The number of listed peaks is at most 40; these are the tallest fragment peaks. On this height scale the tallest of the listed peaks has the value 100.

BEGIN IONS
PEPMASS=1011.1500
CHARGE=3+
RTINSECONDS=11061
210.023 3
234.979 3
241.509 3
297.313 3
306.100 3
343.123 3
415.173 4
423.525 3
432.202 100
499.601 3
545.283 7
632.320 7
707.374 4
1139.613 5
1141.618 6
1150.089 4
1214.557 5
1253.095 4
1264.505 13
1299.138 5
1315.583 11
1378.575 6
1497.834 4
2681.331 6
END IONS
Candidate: TLIDNINEASDEILLLDDEDSASIPC[+57.0215]R (tentative, 60%)
Precursor neutral mass: 3030.428 Da
Annotated peaks: y3+ = 432.20, y11+ = 1264.51, b12+ = 1315.58, y4+ = 545.28, y5+ = 632.32, y3-NH3+ = 415.17

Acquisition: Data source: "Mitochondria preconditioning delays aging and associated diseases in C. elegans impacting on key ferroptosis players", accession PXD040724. Sample origin: Caenorhabditis elegans. Sample conditions: material: whole worms; extract: tryptic digest of worm lysate. enzyme=trypsin. Acquisition instrument: Q Exactive.